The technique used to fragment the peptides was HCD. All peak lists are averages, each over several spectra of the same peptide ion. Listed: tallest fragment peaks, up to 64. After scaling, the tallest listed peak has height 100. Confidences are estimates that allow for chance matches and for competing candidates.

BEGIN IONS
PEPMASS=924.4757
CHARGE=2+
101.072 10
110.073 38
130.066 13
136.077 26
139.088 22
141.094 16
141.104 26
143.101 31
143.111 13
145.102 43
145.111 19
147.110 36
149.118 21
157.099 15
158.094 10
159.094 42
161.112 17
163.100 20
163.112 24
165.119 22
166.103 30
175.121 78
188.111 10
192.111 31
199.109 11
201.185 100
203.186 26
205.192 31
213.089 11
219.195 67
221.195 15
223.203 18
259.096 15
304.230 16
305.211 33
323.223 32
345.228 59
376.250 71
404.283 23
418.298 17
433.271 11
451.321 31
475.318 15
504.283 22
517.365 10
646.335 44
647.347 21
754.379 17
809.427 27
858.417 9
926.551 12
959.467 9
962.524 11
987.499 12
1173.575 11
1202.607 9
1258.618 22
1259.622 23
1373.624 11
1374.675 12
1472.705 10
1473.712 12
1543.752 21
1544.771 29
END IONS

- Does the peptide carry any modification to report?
  Yes. Modification entry: an iTRAQ 8-plex tag on the N-terminus.

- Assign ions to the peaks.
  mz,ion
175.121,y1 +R
345.228,y3 +AV
646.335,y5 +WD
858.417,y7 +PD
959.467,y8 +T
1258.618,y11 +GIE
1373.624,y12 +D
1472.705,y13 +V
376.250,b1 +[iTRAQ8plex]-A
475.318,b2 +V
1202.607,b9
158.094,y1-NH3
159.094,immonium W
305.211,tag ion
647.347,y5 isotope
1259.622,y11 isotope
1473.712,y13 isotope

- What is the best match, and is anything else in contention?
  - [iTRAQ8plex]-AVDGIETPDWDAVR (prob. 99%)

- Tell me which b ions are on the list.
  b1, b2 and b9.